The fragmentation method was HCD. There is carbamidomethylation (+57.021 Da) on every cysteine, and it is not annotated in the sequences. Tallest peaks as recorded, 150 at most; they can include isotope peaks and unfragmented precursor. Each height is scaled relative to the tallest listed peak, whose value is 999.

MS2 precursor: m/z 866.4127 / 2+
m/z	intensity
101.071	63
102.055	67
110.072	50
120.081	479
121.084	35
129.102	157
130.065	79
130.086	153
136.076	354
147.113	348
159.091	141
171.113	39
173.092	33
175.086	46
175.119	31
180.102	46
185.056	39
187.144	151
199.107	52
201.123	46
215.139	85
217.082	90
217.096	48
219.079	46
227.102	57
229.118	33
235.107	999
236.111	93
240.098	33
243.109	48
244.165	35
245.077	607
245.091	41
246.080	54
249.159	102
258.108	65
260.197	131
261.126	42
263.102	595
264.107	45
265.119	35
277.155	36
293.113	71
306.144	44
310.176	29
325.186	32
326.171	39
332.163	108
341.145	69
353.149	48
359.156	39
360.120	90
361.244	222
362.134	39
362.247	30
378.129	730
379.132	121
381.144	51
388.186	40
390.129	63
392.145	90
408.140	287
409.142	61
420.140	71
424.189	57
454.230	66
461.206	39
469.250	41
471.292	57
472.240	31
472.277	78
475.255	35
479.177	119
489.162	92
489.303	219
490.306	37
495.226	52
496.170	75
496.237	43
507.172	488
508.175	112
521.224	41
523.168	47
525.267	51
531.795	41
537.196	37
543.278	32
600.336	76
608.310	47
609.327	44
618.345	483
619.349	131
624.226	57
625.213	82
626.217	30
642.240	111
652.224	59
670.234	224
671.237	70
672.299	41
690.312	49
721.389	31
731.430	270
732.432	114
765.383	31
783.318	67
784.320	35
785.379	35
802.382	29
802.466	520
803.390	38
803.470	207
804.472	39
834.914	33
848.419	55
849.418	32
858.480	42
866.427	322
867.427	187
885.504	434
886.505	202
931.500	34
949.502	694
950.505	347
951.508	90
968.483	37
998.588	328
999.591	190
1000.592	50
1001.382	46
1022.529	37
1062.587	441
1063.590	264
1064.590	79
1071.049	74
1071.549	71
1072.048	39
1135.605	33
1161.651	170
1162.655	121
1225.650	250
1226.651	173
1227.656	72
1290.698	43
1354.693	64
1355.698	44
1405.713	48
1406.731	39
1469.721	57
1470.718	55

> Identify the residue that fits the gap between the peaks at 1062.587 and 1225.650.
The two peaks differ by 163.063; this matches tyrosine (Y), residue mass 163.063.

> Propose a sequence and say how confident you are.
DFDEYIM[Oxidation]AIEQTIK
P(correct): 99%
Alternative assignments: -

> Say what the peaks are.
101.071 imm. Q; 102.055 imm. E; 120.081 imm. F; 121.084 imm. F+i; 129.102 y1-H2O; 130.086 y1-NH3; 136.076 imm. Y; 147.113 y1; 187.144 int(TI-CO); 215.139 int(TI); 217.082 int(DE-CO); 219.079 int(M[Oxidation]A); 235.107 a2; 236.111 a2+i; 240.098 int(EQ-H2O); 245.077 int(DE); 245.091 b2-H2O; 246.080 int(DE)+i; 249.159 int(YI-CO); 258.108 int(EQ); 260.197 y2; 261.126 int(IM[Oxidation]); 263.102 b2; 264.107 b2+i; 265.119 int(EY-CO); 277.155 int(YI); 293.113 int(EY); 332.163 int(IM[Oxidation]A); 341.145 int(EQT-H2O); 359.156 int(EQT); 360.120 b3-H2O; 361.244 y3; 362.247 y3+i; 378.129 b3; 379.132 b3+i; 390.129 int(DEY-H2O); 392.145 int(FDE); 408.140 int(DEY); 409.142 int(DEY)+i; 424.189 int(YIM[Oxidation]); 461.206 int(M[Oxidation]AIE); 471.292 y4-H2O; 472.240 int(IEQT); 472.277 y4-NH3; 475.255 y8(2+); 479.177 a4; 489.162 b4-H2O; 489.303 y4; 490.306 y4+i; 495.226 int(YIM[Oxidation]A); 507.172 b4; 508.175 b4+i; 521.224 int(DEYI); 531.795 y9(2+); 600.336 y5-H2O; 618.345 y5; 619.349 y5+i; 642.240 a5; 652.224 b5-H2O; 670.234 b5; 671.237 b5+i; 731.430 y6; 732.432 y6+i; 783.318 b6; 784.320 b6+i; 802.466 y7; 803.470 y7+i; 804.472 y7+2i; 885.504 y8-CH4SO; 886.505 y8-CH4SO+i; 949.502 y8; 950.505 y8+i; 951.508 y8+2i; 998.588 y9-CH4SO; 999.591 y9-CH4SO+i; 1000.592 y9-CH4SO+2i; 1062.587 y9; 1063.590 y9+i; 1064.590 y9+2i; 1161.651 y10-CH4SO; 1162.655 y10-CH4SO+i; 1225.650 y10; 1226.651 y10+i; 1227.656 y10+2i; 1290.698 y11-CH4SO; 1354.693 y11; 1355.698 y11+i; 1405.713 y12-CH4SO; 1469.721 y12; 1470.718 y12+i

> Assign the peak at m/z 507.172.
m/z 507.172 is due to b4, that is, the first 4 residues (DFDE), charge 1+.

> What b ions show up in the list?
b2, b3, b4, b5 and b6.